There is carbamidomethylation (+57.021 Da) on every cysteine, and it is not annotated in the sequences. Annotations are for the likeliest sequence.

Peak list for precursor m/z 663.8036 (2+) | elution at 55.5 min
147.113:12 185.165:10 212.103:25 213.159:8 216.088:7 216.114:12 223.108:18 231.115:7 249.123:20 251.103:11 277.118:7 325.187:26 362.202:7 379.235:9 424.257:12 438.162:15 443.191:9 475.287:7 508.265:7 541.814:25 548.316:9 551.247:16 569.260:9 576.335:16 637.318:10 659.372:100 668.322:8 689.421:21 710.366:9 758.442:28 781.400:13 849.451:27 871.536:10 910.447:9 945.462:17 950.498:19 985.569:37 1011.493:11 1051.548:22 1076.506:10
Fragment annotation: y8 at 945.462, y9 +M at 1076.506, b2 +SY at 251.103, a2 at 223.108
Suggested sequence: SYMGQDLDIER - weak
Measured neutral mass: 1325.593 Da
Probable second peptide in the scan: EDPNLVPSITNK (2+), giving y1 at 147.113, y3 at 362.202, y4 at 475.287, b5 at 569.260, y6 at 659.372, b6 at 668.322, y7 at 758.442, y9 at 985.569

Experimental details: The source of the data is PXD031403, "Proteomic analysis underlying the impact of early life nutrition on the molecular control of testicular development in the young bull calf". Organism(s): Bos taurus. Sample conditions: material: testes parenchyma. Proteins were digested with trypsin. Note that the data were acquired on Q Exactive with HCD fragmentation.